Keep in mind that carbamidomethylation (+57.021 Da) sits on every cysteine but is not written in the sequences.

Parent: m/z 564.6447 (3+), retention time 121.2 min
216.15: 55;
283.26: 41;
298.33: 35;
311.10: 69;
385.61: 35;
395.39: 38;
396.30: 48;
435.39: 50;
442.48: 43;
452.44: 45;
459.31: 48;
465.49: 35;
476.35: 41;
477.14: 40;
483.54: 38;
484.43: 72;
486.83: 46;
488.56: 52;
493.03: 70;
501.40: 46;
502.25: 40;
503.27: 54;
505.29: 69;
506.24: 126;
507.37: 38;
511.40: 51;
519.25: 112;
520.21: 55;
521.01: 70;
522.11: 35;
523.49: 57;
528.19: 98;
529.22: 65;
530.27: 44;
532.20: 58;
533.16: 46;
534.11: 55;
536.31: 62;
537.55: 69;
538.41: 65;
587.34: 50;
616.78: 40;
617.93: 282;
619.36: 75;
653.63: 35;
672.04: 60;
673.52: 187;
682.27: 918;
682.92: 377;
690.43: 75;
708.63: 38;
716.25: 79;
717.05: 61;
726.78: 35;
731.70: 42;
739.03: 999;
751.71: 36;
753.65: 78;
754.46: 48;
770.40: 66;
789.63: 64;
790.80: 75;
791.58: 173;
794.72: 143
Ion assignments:
y2 +LR(+10): 298.33
y3 +H: 435.39
y4 +A: 506.24
y5 +L: 619.36
y6 +A: 690.43
y7 +T: 791.58
y11²⁺: 617.93
y12²⁺ +E: 682.27
y13²⁺ +I: 739.03
b2 +NT: 216.15
b10-H2O²⁺: 528.19
y12-H2O²⁺ or y6-NH3: 673.52
y4 M+1: 507.37
Leading candidate: NTIEMQAITALAHLR(+10)
Certainty: 99%
Other candidates: none
Mods: a heavy SILAC label on R15 | Elemental formula: C66[13C]6H124N18[15N]4O22S | Monoisotopic mass: 1690.9064 Da | Explained intensity: 50% | Cleavages seen: 9 of 14 | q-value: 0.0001 | Protein: GTP-binding protein 4 (GTPBP4, Q9BZE4) | Position in protein: 234-248 | Precursor neutral mass: 1690.912 Da | Order not shown by the fragments: N1-T2, M5-I8, L14-R15

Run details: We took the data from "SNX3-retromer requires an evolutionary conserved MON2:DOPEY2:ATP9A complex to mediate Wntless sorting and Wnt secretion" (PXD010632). Source species: Homo sapiens. Sample conditions: strain: RPE-1; material: cell lysate; extract: GFP nanotrap immunoprecipitation; silac channels: GFP (light), GFP-SNX3 (medium), GFP-SNX12 (heavy). Protease for the digest: trypsin. Data were collected with CID fragmentation on LTQ Orbitrap Velos. Fragments were measured at unit resolution, so match them within 0.5 m/z.